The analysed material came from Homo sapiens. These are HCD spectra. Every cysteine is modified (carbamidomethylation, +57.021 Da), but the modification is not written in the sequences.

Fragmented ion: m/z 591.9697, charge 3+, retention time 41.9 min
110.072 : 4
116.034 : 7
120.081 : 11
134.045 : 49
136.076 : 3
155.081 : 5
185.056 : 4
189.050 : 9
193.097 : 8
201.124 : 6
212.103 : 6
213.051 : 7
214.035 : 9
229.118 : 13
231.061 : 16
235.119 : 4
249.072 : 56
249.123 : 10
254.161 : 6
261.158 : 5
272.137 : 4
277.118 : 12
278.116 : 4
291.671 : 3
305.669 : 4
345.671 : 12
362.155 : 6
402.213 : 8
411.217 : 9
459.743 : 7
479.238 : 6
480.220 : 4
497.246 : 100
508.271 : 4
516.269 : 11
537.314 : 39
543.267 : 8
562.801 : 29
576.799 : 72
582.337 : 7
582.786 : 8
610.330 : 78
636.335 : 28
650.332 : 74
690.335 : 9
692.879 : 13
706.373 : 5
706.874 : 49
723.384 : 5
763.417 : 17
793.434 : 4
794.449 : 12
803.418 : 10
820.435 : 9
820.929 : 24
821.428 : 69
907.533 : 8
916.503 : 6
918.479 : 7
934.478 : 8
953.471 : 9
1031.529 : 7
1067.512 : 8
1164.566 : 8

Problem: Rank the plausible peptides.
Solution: RPQDLPGGPPHFILDD
Conf.: near certain

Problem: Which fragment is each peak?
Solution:
- y1, 134.05
- y2, 249.07
- y3, 362.16
- y8, 953.47
- y10, 1067.51
- y11, 1164.57
- y11 2+, 582.79
- b2, 254.16
- b4, 497.25
- b4 2+, 249.12
- b5, 610.33
- b5 2+, 305.67
- b8, 821.43
- b8 2+, 411.22
- b9, 918.48
- b9 2+, 459.74
- b10 2+, 508.27
- b11 2+, 576.80
- b12 2+, 650.33
- b13 2+, 706.87
- b14 2+, 763.42
- b15 2+, 820.93
- y1-H2O, 116.03
- y2-H2O, 231.06
- b4-H2O, 479.24
- b4-NH3, 480.22
- b8-H2O, 803.42
- b8-H2O 2+, 402.21
- a5, 582.34
- a8, 793.43
- internal-PG, 155.08
- internal-DL-CO, 201.12
- internal-PGG, 212.10
- internal-DL, 229.12
- internal-PH, 235.12
- internal-FI, 261.16
- internal-PGGPPH, 543.27
- internal-PHFILD, 723.38
- immonium H, 110.07
- immonium F, 120.08